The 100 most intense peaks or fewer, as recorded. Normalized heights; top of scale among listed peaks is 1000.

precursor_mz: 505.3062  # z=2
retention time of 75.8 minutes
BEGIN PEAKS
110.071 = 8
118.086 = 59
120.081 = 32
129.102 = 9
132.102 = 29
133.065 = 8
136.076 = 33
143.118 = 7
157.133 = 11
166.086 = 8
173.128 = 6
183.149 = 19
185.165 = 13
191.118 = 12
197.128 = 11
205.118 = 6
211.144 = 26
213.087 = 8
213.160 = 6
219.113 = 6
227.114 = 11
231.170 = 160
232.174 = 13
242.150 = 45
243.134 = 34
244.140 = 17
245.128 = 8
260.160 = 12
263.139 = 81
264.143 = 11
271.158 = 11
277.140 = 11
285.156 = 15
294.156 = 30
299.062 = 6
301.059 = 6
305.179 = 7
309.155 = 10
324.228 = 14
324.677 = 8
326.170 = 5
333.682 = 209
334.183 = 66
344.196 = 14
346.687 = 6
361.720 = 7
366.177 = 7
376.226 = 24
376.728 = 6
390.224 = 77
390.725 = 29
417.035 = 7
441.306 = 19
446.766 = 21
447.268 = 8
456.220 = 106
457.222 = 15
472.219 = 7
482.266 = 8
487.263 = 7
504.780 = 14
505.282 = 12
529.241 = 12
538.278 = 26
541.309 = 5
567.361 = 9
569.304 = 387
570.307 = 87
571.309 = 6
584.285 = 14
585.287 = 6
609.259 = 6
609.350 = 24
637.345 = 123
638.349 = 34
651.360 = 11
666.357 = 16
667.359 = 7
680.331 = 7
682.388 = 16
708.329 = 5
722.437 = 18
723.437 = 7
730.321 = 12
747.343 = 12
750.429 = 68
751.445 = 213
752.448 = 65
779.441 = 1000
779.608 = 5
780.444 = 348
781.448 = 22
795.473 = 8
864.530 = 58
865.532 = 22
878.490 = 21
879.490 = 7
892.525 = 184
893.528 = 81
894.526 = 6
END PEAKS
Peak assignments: [(118.086, "y1 +V"), (231.170, "y2 +L"), (441.306, "y4 +PL"), (244.140, "b2 +SR"), (456.220, "b4 +PD"), (569.304, "b5 +L"), (285.156, "b5++"), (666.357, "b6 +P"), (333.682, "b6++"), (779.441, "b7 +L"), (390.224, "b7++"), (892.525, "b8 +L"), (446.766, "b8++"), (213.160, "y2-H2O"), (227.114, "b2-NH3"), (324.677, "b6-H2O++"), (541.309, "a5"), (751.445, "a7"), (864.530, "a8"), (183.149, "LP-CO internal"), (211.144, "LP internal"), (213.087, "PD internal"), (324.228, "LPL internal"), (326.170, "PDL internal"), (232.174, "y2 isotope"), (334.183, "b6++ isotope"), (390.725, "b7++ isotope"), (447.268, "b8++ isotope"), (457.222, "b4 isotope"), (570.307, "b5 isotope"), (571.309, "b5 2nd isotope"), (667.359, "b6 isotope"), (752.448, "a7 isotope"), (780.444, "b7 isotope"), (781.448, "b7 2nd isotope"), (865.532, "a8 isotope"), (893.528, "b8 isotope"), (894.526, "b8 2nd isotope")]
Peptide candidates:
* SRPDLPLLV (99%)
Modifications: none
Precursor error: +1.1 ppm
Explained intensity: 77%
Source protein: Antigen peptide transporter 2 (TAP2, Q03519)
Taxon: Homo sapiens
Residues the ladder does not order: S1-R2, P3-D4

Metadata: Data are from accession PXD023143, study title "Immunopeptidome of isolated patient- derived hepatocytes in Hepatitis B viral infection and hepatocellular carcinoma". Biological source: Homo sapiens. Sample details: extract: HLA-I bound peptides (immunoprecipitation). Digestion enzyme: none used. MS2 spectra: HCD, acquired on Orbitrap Fusion Lumos.